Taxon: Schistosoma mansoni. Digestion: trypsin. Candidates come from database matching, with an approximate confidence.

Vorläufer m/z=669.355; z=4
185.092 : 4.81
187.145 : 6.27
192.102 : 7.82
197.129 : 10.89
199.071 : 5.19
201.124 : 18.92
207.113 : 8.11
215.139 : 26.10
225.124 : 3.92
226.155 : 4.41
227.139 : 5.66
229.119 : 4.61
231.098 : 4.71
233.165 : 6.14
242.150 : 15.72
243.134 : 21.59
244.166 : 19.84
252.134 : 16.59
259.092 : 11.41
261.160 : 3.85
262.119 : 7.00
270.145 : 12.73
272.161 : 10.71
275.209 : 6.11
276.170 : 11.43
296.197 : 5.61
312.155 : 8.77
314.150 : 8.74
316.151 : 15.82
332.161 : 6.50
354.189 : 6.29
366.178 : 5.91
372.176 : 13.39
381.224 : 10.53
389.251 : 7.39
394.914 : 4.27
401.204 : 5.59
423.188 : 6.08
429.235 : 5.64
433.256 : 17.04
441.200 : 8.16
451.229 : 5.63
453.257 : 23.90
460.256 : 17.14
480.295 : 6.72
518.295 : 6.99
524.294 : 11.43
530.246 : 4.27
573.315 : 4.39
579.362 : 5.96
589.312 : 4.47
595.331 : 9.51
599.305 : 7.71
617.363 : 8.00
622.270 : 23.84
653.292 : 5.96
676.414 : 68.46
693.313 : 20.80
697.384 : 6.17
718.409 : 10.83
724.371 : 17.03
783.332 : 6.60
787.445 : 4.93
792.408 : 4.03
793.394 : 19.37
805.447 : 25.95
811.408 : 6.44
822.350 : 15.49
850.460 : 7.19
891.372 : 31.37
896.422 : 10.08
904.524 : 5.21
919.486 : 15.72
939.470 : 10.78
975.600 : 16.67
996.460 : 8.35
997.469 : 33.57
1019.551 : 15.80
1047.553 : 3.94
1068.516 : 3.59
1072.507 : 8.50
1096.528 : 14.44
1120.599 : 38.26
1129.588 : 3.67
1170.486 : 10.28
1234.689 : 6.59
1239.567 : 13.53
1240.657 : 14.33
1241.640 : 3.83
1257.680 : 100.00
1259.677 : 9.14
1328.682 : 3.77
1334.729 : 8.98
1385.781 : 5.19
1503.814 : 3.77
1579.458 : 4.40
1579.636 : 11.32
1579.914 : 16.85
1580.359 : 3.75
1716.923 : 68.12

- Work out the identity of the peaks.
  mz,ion
275.209,y2
389.251,y3
518.295,y4
617.363,y5
718.409,y6
805.447,y7
919.486,y8
1047.553,y9
1257.680,y11
1385.781,y12
1716.923,y15
272.161,b3
401.204,b4
530.246,b5
1240.657,y11-NH3
850.460,y15-NH3^2+
244.166,a3
314.150,internal PSF-H2O
316.151,internal SLD
332.161,internal PSF
372.176,internal LEE
429.235,internal LSLD
460.256,internal PSFK

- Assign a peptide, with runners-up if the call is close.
  * SALEELSLDPSFKPLQNSTVENKK, probability 99%

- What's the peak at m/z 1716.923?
  The ion at m/z 1716.923 is y15, corresponding to the last 15 residues (PSFKPLQNSTVENKK), charge 1+.